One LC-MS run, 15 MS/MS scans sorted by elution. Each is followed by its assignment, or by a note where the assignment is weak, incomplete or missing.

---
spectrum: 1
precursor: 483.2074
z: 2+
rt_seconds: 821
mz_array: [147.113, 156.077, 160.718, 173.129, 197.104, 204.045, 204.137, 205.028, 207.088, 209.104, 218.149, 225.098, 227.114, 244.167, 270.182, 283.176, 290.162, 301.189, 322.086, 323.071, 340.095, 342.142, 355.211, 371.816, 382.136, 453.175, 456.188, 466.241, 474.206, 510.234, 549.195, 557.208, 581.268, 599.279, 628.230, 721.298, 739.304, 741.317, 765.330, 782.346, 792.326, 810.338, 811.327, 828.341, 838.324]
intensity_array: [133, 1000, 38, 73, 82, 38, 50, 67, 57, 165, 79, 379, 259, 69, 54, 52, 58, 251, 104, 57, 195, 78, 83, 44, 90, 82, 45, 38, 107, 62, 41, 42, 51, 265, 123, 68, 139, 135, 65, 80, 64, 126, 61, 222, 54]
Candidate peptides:
1. HSLGDNDAH (99%)
Protein's organism: Mus musculus
Cleavage: one end was not made by the enzyme
What each peak is: y1 = 156.077 | y2 = 227.114 | y3 = 342.142 | y4 = 456.188 | y6 = 628.230 | y7 = 741.317 | y8 = 828.341 | b2 = 225.098 | b5 = 510.234 | b7 = 739.304 | b8 = 810.338 | y2-H2O = 209.104 | y8-NH3 = 811.327 | b2-H2O = 207.088 | b7-H2O = 721.298 | b8-H2O = 792.326 | a2 = 197.104 | a8 = 782.346 | p-H2O 2+ = 474.206

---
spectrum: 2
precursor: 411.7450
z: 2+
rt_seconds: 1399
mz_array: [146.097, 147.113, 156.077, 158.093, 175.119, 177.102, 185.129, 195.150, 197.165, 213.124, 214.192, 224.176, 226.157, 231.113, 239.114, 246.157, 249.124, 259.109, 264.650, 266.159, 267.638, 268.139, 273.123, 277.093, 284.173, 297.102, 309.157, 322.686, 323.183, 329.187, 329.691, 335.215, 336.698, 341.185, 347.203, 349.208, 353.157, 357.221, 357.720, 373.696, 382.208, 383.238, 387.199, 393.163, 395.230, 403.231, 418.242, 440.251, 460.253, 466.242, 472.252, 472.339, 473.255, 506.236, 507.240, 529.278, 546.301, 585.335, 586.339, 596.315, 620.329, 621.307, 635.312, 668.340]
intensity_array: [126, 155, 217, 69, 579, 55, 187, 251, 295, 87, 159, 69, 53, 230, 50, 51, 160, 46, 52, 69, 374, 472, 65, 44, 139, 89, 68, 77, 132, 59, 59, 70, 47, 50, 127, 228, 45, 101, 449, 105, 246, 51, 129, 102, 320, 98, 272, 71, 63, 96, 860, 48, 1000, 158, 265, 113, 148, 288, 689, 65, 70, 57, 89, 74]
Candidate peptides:
1. [Delta:H(2)C(2)]-VSQVVHK (40%)
2. other (60%)
What each peak is: y1 = 147.113 | y2 = 284.173 | y3 = 383.238 | y6 2+ = 349.208 | b2 = 213.124 | b3 = 341.185 | b4 = 440.251 | b6-H2O 2+ = 329.691 | a2 = 185.129 | p-NH3 2+ = 403.231

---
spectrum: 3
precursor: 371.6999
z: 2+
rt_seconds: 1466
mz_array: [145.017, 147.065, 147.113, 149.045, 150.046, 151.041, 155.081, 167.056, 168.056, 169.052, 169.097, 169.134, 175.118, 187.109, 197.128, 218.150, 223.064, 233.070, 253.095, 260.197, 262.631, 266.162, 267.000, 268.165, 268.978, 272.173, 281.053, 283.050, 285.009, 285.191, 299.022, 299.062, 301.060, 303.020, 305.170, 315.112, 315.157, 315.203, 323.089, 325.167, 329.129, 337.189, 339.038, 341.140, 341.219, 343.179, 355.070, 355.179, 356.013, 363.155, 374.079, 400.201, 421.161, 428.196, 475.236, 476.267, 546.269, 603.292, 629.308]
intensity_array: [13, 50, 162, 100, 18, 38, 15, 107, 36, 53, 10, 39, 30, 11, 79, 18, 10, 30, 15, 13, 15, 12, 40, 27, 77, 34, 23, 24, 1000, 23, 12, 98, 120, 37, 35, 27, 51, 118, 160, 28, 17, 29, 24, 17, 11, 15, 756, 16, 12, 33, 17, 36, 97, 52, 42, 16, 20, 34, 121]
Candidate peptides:
1. [Delta:H(2)C(2)]-IGAC[Carbamidomethyl]PAK (30%)
2. other (70%)
What each peak is: y1 = 147.113 | y2 = 218.150 | y3 = 315.203 | y4 = 475.236 | y5 = 546.269 | y6 = 603.292 | b2 = 197.128 | b3 = 268.165 | b4 = 428.196 | a2 = 169.134 | a4 = 400.201

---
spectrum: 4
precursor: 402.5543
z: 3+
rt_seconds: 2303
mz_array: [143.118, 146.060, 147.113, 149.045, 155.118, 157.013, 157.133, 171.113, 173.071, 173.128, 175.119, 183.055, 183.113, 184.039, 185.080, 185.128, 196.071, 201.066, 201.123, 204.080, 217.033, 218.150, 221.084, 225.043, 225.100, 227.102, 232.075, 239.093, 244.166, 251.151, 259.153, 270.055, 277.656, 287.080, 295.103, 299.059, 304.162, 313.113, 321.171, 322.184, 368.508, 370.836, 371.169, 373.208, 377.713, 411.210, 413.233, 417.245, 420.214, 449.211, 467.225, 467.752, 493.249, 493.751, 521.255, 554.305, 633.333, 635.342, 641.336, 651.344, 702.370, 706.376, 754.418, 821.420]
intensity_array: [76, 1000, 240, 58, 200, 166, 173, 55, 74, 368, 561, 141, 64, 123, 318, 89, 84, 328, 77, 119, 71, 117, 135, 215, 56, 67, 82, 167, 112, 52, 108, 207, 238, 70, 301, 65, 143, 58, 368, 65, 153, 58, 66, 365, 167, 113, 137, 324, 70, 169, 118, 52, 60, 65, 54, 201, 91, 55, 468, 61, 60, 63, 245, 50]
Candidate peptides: not identified

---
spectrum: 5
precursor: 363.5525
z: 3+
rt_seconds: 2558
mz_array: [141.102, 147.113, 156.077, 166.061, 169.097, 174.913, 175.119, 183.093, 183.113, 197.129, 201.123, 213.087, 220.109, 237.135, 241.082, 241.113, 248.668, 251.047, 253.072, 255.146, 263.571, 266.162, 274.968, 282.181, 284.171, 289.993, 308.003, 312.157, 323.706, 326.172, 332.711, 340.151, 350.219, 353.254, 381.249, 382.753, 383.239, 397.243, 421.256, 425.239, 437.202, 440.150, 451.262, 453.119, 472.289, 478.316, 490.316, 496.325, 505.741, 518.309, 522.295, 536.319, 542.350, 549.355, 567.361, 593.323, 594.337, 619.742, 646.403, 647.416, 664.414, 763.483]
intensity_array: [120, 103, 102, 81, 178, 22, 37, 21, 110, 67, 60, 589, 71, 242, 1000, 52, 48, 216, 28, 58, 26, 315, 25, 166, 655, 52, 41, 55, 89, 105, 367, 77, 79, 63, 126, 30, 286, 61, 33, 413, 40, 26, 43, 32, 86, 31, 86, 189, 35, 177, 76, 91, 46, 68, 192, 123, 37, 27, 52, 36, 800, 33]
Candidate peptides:
1. LT[Dehydrated]EVPALVHK (65%)
2. LTE[Dehydrated]VPALVHK (20%)
The site of the modification is ambiguous.
Protein's organism: Mus musculus
What each peak is for the leading candidate: y1 = 147.113 | y2 = 284.171 | y3 = 383.239 | y4 = 496.325 | y4 2+ = 248.668 | y5 = 567.361 | y6 = 664.414 | y6 2+ = 332.711 | y7 = 763.483 | b2 = 197.129 | b3 = 326.172 | b4 = 425.239 | b5 = 522.295 | b6 = 593.323 | y2-H2O = 266.162 | y4-H2O = 478.316 | a4 = 397.243 | internal PA-CO = 141.102 | internal PA = 169.097 | internal T[Dehydrated]E = 213.087 | internal VH = 237.135 | internal PAL = 282.181 | internal T[Dehydrated]EV = 312.157 | internal LVH = 350.219 | internal VPAL = 381.249 | internal ALVH = 421.256 | internal PALVH = 518.309

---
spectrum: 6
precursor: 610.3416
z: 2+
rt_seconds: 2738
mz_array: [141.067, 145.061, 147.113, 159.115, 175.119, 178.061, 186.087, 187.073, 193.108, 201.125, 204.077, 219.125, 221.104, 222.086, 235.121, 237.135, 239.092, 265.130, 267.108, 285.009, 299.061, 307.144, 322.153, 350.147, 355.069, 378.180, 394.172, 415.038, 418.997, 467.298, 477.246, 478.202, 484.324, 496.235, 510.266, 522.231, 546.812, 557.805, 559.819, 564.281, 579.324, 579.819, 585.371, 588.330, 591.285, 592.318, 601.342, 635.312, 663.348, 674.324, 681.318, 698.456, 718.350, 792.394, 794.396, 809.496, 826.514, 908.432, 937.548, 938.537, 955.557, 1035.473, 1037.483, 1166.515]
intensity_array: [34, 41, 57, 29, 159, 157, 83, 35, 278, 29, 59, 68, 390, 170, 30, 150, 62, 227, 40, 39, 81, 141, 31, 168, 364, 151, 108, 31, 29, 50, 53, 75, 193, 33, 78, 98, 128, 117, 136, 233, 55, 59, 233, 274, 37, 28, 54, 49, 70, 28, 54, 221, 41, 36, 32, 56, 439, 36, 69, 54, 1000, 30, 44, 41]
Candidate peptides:
1. [Delta:H(2)C(2)]-THEQLTPLVR (75%)
2. other (25%)
What each peak is: y1 = 175.119 | y4 = 484.324 | y5 = 585.371 | y6 = 698.456 | y7 = 826.514 | y8 = 955.557 | y9 2+ = 546.812 | b2 = 265.130 | b3 = 394.172 | b4 = 522.231 | b5 = 635.312 | y4-NH3 = 467.298 | y8-H2O = 937.548 | y8-NH3 = 938.537 | b6-H2O = 718.350 | a2 = 237.135 | p-H2O 2+ = 601.342 | internal HE = 267.108

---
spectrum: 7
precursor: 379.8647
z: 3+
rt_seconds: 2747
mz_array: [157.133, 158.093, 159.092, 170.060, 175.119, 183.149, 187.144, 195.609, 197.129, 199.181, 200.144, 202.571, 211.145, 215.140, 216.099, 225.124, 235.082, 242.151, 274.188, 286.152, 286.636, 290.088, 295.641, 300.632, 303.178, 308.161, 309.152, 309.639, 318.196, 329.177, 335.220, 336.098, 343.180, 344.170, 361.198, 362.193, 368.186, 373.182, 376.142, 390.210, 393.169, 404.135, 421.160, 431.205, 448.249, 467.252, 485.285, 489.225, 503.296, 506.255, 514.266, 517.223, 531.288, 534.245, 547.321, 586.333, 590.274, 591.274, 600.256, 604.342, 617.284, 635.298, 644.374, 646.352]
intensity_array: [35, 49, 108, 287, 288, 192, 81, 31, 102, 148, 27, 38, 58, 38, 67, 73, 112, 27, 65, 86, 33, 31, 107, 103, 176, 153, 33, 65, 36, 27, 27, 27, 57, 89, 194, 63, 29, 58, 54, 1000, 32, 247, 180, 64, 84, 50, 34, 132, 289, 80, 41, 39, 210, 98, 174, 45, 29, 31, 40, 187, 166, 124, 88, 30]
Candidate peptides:
1. WD[Dehydrated]HLTLSQR (85%)
2. other (15%)
Protein's organism: Mus musculus
What each peak is: y1 = 175.119 | y2 = 303.178 | y3 = 390.210 | y3 2+ = 195.609 | y4 = 503.296 | y5 = 604.342 | b3 = 421.160 | b4 = 534.245 | b5 = 635.298 | y1-NH3 = 158.093 | y2-NH3 = 286.152 | y3-NH3 = 373.182 | y4-H2O = 485.285 | y5-H2O = 586.333 | y8-H2O 2+ = 467.252 | b5-H2O = 617.284 | a3 = 393.169 | a4 = 506.255 | internal LT-CO = 187.144 | internal LT-H2O = 197.129 | internal LT = 215.140 | internal SQ = 216.099 | internal D[Dehydrated]H = 235.082 | Imm-W = 159.092

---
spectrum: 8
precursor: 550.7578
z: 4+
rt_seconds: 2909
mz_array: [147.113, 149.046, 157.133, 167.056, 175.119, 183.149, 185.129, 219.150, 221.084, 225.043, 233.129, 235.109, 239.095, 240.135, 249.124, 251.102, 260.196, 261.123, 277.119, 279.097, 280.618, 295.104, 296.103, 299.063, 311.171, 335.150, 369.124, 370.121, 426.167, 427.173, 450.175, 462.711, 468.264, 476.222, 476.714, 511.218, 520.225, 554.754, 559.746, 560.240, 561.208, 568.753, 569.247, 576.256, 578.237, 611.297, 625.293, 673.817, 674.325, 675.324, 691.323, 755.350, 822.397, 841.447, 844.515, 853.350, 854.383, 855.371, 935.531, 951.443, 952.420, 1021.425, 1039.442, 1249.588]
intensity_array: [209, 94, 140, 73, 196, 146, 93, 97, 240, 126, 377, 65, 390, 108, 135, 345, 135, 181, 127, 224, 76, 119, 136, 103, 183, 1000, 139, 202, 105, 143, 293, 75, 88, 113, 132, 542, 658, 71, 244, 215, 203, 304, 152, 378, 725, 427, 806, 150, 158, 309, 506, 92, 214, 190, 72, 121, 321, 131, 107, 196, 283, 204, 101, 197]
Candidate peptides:
1. FEAC[Carbamidomethyl]HHAVSPLPYLQN[Deamidated]C[Carbamidomethyl]R (99%)
Protein's organism: Mus musculus
What each peak is: y1 = 175.119 | y2 = 335.150 | y3 = 450.175 | y4 = 578.237 | y5 = 691.323 | y6 = 854.383 | y7 = 951.443 | y7 2+ = 476.222 | b2 = 277.119 | b7 = 853.350 | b7 2+ = 427.173 | b8 = 952.420 | b8 2+ = 476.714 | b9 = 1039.442 | b9 2+ = 520.225 | b10 2+ = 568.753 | b11 = 1249.588 | b11 2+ = 625.293 | b12 2+ = 673.817 | b13 2+ = 755.350 | y4-NH3 = 561.208 | b9-H2O = 1021.425 | b9-H2O 2+ = 511.218 | b10-H2O 2+ = 559.746 | a2 = 249.124 | internal PY-CO = 233.129 | internal PY = 261.123 | b12 2+ isotope = 674.325

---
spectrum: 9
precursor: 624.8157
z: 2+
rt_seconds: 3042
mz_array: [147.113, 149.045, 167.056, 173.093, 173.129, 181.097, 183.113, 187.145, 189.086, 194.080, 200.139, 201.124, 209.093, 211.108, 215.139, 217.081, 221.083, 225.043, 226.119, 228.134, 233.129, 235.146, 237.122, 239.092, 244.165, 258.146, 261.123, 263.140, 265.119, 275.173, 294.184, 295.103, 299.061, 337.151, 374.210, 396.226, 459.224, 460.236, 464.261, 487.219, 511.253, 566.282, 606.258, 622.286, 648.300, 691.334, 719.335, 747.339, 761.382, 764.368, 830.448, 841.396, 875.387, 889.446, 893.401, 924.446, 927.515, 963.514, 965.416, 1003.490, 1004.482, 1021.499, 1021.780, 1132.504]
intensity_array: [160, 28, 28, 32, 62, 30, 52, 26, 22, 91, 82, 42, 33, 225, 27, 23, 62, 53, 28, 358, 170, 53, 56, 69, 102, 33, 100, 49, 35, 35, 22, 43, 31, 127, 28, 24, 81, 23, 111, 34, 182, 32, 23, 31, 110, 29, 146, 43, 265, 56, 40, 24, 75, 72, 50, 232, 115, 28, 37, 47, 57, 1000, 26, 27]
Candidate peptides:
1. VQPYLD[Dehydrated]EFQK (50%)
2. VQPYLDE[Dehydrated]FQK (40%)
The site of the modification is ambiguous.
What each peak is for the leading candidate: y1 = 147.113 | y2 = 275.173 | y5 = 648.300 | y6 = 761.382 | y7 = 924.446 | y8 = 1021.499 | y8 2+ = 511.253 | b2 = 228.134 | y2-NH3 = 258.146 | y8-H2O = 1003.490 | y8-NH3 = 1004.482 | y9-H2O 2+ = 566.282 | b2-NH3 = 211.108 | a2 = 200.139 | internal QP = 226.119 | internal PY-CO = 233.129 | internal PY = 261.123 | internal PYL = 374.210 | internal LD[Dehydrated]EF = 487.219 | internal PYLD[Dehydrated]EF = 747.339

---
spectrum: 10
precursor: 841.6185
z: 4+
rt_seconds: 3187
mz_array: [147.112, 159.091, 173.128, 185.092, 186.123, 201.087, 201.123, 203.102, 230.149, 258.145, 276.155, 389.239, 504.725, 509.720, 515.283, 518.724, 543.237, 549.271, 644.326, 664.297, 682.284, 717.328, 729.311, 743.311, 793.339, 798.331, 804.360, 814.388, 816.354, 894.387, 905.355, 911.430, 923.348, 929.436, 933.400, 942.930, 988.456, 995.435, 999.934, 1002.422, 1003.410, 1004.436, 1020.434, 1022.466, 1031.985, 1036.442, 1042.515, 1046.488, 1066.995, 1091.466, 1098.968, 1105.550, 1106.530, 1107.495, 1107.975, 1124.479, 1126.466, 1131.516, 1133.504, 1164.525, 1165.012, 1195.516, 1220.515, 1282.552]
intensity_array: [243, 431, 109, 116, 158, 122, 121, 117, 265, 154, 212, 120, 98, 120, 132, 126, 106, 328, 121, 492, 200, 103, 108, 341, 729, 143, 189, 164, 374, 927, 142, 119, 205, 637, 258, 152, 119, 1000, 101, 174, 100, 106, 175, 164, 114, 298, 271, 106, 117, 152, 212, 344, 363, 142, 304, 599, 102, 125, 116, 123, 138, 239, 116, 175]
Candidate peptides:
1. TKC[Carbamidomethyl]DEW[Oxidation]SIISEGKIEC[Carbamidomethyl]ESAETTEDC[Carbamidomethyl]IEK (70%)
2. other (30%)
What each peak is: y1 = 147.112 | y2 = 276.155 | y3 = 389.239 | y4 = 549.271 | y5 = 664.297 | y6 = 793.339 | y7 = 894.387 | y8 = 995.435 | y9 = 1124.479 | y10 = 1195.516 | y11 = 1282.552 | y17 2+ = 999.934 | y19 2+ = 1107.975 | y20 2+ = 1164.525 | y27 4+ = 816.354 | b2 = 230.149 | b7 = 923.348 | b8 = 1036.442 | b8 2+ = 518.724 | y2-H2O = 258.145 | y19-H2O 2+ = 1098.968 | b7-H2O = 905.355 | b8-H2O 2+ = 509.720 | b9-H2O = 1131.516 | internal SI-CO = 173.128 | internal TT-H2O = 185.092 | internal GK = 186.123 | internal AE = 201.087 | internal SI = 201.123 | internal TT = 203.102 | Imm-W = 159.091

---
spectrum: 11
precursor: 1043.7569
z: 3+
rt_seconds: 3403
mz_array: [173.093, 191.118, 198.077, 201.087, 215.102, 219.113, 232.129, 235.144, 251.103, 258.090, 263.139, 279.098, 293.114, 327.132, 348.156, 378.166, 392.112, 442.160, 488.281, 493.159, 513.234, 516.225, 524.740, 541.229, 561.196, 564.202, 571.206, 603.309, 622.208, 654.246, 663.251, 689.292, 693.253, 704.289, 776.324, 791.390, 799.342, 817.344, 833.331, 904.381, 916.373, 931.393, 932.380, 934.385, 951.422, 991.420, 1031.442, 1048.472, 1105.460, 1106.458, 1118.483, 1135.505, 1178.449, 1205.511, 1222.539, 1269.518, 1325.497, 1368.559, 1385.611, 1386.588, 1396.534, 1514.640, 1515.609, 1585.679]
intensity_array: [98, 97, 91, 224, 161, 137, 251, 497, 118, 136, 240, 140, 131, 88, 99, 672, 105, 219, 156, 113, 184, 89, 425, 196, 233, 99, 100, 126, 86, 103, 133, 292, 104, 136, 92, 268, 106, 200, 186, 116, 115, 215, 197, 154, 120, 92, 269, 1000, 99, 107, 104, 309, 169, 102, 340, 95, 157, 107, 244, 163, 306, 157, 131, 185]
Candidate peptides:
1. VYDYYETDEM[Oxidation]AFAEYSSPC[Carbamidomethyl]STDKQNV via the M+1 peak (99%)
Protein's organism: Mus musculus
What each peak is: y2 = 232.129 | y4 = 488.281 | y5 = 603.309 | y7 = 791.390 | y8 = 951.422 | y9 = 1048.472 | y9 2+ = 524.740 | y10 = 1135.505 | y11 = 1222.539 | y12 = 1385.611 | y13 = 1514.640 | y14 = 1585.679 | b2 = 263.139 | b3 = 378.166 | b4 = 541.229 | b5 = 704.289 | b6 = 833.331 | b7 = 934.385 | b9 = 1178.449 | b10 = 1325.497 | b11 = 1396.534 | y2-NH3 = 215.102 | y9-NH3 = 1031.442 | y9-NH3 2+ = 516.225 | y10-NH3 = 1118.483 | y11-NH3 = 1205.511 | y12-NH3 = 1368.559 | b7-H2O = 916.373 | a2 = 235.144 | a4 = 513.234 | internal AE-CO = 173.093 | internal AF-CO = 191.118 | internal AE = 201.087 | internal AF = 219.113 | internal YS = 251.103 | internal PC[Carbamidomethyl] = 258.090 | internal YD = 279.098 | internal YE = 293.114 | internal YY = 327.132 | internal FAE = 348.156 | internal DEM[Oxidation] = 392.112 | internal YDY = 442.160 | internal TDEM[Oxidation] = 493.159 | internal PC[Carbamidomethyl]STD = 561.196 | internal DYYE = 571.206 | internal PC[Carbamidomethyl]STDK = 689.292

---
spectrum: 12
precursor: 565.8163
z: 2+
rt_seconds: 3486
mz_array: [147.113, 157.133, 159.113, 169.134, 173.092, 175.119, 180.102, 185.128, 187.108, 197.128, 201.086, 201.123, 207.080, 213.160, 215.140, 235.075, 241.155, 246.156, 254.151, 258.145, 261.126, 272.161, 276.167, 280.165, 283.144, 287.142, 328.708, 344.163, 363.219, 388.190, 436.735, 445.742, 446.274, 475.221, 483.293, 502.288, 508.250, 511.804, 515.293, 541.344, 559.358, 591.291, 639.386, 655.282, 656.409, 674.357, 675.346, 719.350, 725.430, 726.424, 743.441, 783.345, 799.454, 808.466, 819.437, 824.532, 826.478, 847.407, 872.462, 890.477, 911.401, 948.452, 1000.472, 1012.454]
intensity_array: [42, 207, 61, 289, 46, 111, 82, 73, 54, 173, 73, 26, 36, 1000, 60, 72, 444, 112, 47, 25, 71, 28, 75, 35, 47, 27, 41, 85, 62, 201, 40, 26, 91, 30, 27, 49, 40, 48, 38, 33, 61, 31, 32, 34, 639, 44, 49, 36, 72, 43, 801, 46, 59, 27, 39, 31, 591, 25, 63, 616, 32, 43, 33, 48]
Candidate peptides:
1. [Delta:H(2)C(2)]-TLM[Oxidation]SPLGITR (60%)
2. other (40%)
What each peak is: y1 = 175.119 | y2 = 276.167 | y4 = 446.274 | y5 = 559.358 | y6 = 656.409 | y6 2+ = 328.708 | y7 = 743.441 | y8 = 890.477 | y8 2+ = 445.742 | y9 2+ = 502.288 | b2 = 241.155 | b3 = 388.190 | b4 = 475.221 | y5-H2O = 541.344 | y6-NH3 = 639.386 | y7-H2O = 725.430 | y7-H2O 2+ = 363.219 | y8-CH4SO = 826.478 | y8-H2O = 872.462 | y8-H2O 2+ = 436.735 | a2 = 213.160 | internal IT-H2O = 197.128 | internal M[Oxidation]S-CO = 207.080 | internal IT = 215.140 | internal M[Oxidation]S = 235.075 | internal GIT-H2O = 254.151 | internal LM[Oxidation] = 261.126 | internal GIT = 272.161

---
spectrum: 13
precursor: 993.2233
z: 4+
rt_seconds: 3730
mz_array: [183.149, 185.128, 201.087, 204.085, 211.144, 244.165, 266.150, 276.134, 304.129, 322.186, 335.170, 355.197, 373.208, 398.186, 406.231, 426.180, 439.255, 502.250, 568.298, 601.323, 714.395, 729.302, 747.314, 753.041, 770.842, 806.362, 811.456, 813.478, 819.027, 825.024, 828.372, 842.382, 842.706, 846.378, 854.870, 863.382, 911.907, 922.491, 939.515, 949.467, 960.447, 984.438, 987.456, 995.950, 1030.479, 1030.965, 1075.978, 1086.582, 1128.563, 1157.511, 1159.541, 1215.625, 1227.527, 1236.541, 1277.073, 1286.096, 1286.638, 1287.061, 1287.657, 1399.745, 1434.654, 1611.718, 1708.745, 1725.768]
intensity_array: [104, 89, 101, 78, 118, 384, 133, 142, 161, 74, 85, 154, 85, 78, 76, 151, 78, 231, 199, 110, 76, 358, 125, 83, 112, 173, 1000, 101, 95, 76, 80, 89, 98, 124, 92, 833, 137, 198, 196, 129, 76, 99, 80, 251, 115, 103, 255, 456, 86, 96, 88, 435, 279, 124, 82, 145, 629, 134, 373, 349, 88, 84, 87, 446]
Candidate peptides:
1. K[Carbamidomethyl]YEATLEKC[Carbamidomethyl]C[Carbamidomethyl]AEANPPAC[Carbamidomethyl]YGTVLAEFQPLVEEPK (20%)
2. KYEATLEK[Carbamidomethyl]C[Carbamidomethyl]C[Carbamidomethyl]AEANPPAC[Carbamidomethyl]YGTVLAEFQPLVEEPK (20%)
3. KYE[Carbamidomethyl]ATLEKC[Carbamidomethyl]C[Carbamidomethyl]AEANPPAC[Carbamidomethyl]YGTVLAEFQPLVEEPK (10%)
4. KYEATLE[Carbamidomethyl]KC[Carbamidomethyl]C[Carbamidomethyl]AEANPPAC[Carbamidomethyl]YGTVLAEFQPLVEEPK (10%)
5. other (40%)
The site of the modification is ambiguous.
What each peak is for the leading candidate: y2 = 244.165 | y3 = 373.208 | y4 = 502.250 | y5 = 601.323 | y7 = 811.456 | y7 2+ = 406.231 | y8 = 939.515 | y9 = 1086.582 | y10 = 1215.625 | y12 = 1399.745 | b12 2+ = 770.842 | b13 = 1611.718 | b13 2+ = 806.362 | b14 = 1725.768 | b14 2+ = 863.382 | b15 2+ = 911.907 | b17 2+ = 995.950 | b18 2+ = 1075.978 | b19 2+ = 1157.511 | b21 2+ = 1236.541 | y3-H2O = 355.197 | y8-NH3 = 922.491 | b14-NH3 = 1708.745 | b14-NH3 2+ = 854.870 | b21-H2O 2+ = 1227.527 | b22-H2O 2+ = 1277.073 | internal PL-CO = 183.149 | internal LA = 185.128 | internal EA = 201.087 | internal PL = 211.144 | internal PPA = 266.150 | internal FQ = 276.134 | internal PPAC[Carbamidomethyl] = 426.180 | internal PLVE = 439.255 | internal PLVEE = 568.298

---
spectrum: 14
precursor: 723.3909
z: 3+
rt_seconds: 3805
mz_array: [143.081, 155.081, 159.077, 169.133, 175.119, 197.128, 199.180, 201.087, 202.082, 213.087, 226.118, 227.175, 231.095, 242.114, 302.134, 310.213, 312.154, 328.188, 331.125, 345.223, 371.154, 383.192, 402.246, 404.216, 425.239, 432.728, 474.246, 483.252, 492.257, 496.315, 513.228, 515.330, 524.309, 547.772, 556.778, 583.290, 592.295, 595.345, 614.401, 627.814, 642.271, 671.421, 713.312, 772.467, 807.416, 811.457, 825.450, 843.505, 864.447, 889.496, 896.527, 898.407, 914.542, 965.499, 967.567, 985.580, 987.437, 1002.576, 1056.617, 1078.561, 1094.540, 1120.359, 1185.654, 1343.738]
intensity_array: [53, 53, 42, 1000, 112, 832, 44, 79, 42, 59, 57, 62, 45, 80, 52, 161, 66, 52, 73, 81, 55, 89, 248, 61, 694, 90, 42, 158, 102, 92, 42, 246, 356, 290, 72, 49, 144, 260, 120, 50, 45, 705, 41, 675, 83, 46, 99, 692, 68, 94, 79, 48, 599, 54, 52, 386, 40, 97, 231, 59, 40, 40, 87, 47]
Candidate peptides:
1. [Delta:H(2)C(2)]-AVLDVAETGTEAAAATGVIGGIR (85%)
2. other (15%)
Protein's organism: Mus musculus
What each peak is: y1 = 175.119 | y3 = 345.223 | y4 = 402.246 | y5 = 515.330 | y6 = 614.401 | y7 = 671.421 | y8 = 772.467 | y9 = 843.505 | y10 = 914.542 | y11 = 985.580 | y12 = 1056.617 | y13 = 1185.654 | y15 = 1343.738 | b2 = 197.128 | b3 = 310.213 | b4 = 425.239 | b5 = 524.309 | b6 = 595.345 | y10-H2O = 896.527 | y11-H2O = 967.567 | b9-H2O = 864.447 | b10-H2O = 965.499 | b11-H2O = 1094.540 | a2 = 169.133 | a5 = 496.315 | internal AA = 143.081 | internal TG = 159.077 | internal AE = 201.087 | internal ET-H2O = 213.087 | internal ET = 231.095 | internal AET = 302.134 | internal VLD = 328.188

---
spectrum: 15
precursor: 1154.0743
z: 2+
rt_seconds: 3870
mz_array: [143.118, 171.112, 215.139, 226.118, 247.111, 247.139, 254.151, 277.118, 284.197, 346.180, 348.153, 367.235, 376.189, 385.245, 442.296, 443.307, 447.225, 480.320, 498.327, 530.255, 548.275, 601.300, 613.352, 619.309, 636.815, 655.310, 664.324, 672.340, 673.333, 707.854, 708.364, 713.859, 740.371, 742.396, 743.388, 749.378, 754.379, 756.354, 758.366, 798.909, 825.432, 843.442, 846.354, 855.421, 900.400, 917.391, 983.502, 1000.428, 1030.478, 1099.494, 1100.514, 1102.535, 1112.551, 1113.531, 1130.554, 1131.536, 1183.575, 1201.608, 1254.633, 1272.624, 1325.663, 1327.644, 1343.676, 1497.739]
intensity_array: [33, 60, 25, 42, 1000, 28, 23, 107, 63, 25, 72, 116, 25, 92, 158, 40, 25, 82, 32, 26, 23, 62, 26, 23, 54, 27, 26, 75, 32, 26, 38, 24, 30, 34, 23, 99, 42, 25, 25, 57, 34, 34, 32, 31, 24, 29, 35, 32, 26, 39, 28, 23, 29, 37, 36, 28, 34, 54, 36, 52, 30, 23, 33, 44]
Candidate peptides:
1. AVLTIDETGTEAAAATVFEAVPM (99%)
Protein's organism: Mus musculus
Cleavage: one end was not made by the enzyme
What each peak is: y2 = 247.111 | y3 = 346.180 | b2 = 171.112 | b3 = 284.197 | b4 = 385.245 | b5 = 498.327 | b6 = 613.352 | b7 = 742.396 | b8 = 843.442 | b11 = 1130.554 | b12 = 1201.608 | b13 = 1272.624 | b14 = 1343.676 | b4-H2O = 367.235 | b5-H2O = 480.320 | b8-H2O = 825.432 | b10-H2O = 983.502 | b11-H2O = 1112.551 | b12-H2O = 1183.575 | b13-H2O = 1254.633 | b14-H2O = 1325.663 | b16-H2O = 1497.739 | a2 = 143.118 | internal LT = 215.139 | internal FE = 277.118 | internal FEA = 348.153 | internal VFE = 376.189 | internal VFEA = 447.225

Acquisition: The material is from Mus musculus. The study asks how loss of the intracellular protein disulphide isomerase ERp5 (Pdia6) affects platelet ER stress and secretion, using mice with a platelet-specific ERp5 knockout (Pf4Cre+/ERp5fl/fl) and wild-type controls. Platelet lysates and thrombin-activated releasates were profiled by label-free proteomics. Washed mouse platelets stimulated with thrombin (0.5 U/ml, 5 min); releasate and pellet lysed in SDC, reduced, alkylated, trypsin-digested, StageTip cleanup; nanoLC C18 50 cm, 70 min gradient, Orbitrap DDA top-20 HCD. The sample: genotype: wild type; material: platelet releasate; treatment: thrombin 0.5 U/ml; time: 5 min; sex: male. The digestion used trypsin. Acquired on Q Exactive HF with HCD.